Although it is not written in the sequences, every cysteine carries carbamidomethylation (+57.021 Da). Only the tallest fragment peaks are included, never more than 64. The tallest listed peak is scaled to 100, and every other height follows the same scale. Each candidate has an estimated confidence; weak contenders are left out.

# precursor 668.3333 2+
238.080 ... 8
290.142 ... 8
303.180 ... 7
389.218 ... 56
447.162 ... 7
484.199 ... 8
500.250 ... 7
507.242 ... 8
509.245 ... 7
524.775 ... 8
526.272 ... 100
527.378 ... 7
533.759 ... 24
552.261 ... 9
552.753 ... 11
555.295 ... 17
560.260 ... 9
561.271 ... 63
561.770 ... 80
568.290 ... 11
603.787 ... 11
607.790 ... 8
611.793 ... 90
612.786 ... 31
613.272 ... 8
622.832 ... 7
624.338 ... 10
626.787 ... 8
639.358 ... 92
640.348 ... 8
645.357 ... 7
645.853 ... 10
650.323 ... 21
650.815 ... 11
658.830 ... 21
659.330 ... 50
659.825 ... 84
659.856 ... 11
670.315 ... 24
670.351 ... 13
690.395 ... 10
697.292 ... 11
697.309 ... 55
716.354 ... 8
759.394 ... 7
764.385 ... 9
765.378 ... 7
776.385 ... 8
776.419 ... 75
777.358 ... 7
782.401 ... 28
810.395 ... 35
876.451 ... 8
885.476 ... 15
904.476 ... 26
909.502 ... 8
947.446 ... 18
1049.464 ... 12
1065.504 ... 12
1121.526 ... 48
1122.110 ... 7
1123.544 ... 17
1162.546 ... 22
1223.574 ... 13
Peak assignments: y2+ +DR at 290.14; y3+ +V at 389.22; y4+ +H at 526.27; y5+ +L at 639.36; y6+ +H at 776.42; y7+ +Q at 904.48; y9+ +GC at 1121.53; y9++ at 561.27; y10++ +T at 611.79; b5+ at 560.26; b6+ +H at 697.31; b7+ +L at 810.40; b8+ +H at 947.45; y4-NH3+ at 509.25; y6-NH3+ at 759.39; y9-H2O++ at 552.26; y9-NH3++ at 552.75; a7+ at 782.40; prec-H2O++ at 659.33; prec-NH3++ at 659.83; y9++ 13C at 561.77
Interpretation: LTGCQHLHVDR - moderate, 65% / LTGCQHIHVDR - very low, 35%
The sequence fits with Ile and with Leu.

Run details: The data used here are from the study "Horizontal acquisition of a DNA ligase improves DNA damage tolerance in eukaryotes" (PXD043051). Sample: Adineta vaga. Recorded for this sample: material: whole animal soluble protein extract. Proteins were digested with trypsin. Run on timsTOF Pro.